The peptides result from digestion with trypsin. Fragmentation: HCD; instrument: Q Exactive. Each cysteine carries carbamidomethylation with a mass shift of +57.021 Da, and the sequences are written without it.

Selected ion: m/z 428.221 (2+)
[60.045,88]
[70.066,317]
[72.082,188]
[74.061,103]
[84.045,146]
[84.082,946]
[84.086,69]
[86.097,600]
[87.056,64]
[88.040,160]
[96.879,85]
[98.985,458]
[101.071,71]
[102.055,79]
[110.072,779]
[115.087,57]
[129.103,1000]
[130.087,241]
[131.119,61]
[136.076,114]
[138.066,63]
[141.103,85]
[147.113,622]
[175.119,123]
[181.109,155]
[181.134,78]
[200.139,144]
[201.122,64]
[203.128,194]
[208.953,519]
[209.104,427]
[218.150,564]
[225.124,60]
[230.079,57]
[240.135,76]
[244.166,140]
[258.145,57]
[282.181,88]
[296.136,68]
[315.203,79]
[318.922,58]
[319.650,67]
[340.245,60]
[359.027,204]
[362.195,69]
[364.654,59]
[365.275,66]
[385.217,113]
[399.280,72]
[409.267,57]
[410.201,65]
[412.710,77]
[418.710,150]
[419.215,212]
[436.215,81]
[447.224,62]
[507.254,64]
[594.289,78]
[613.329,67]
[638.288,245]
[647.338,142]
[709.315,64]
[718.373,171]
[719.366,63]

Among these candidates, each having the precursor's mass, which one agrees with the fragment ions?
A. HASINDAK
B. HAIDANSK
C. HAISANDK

A
The b and y ion matches total 9 for A, 5 for B and 7 for C.

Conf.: 0.99
Fragment annotation: 60.045 (imm(S)), 84.082 (imm(K-NH3)), 86.097 (imm(L/I)), 87.056 (imm(N)), 88.040 (imm(D)), 110.072 (imm(H)), 129.103 (y1-H2O), 130.087 (y1-NH3), 147.113 (y1), 181.109 (a2), 200.139 (y2-H2O), 201.122 (y2-NH3), 209.104 (b2), 218.150 (y2), 296.136 (b3), 319.650 (b6 2+), 419.215 (parent-H2O 2+), 447.224 (y4), 638.288 (b6), 647.338 (y6), 718.373 (y7)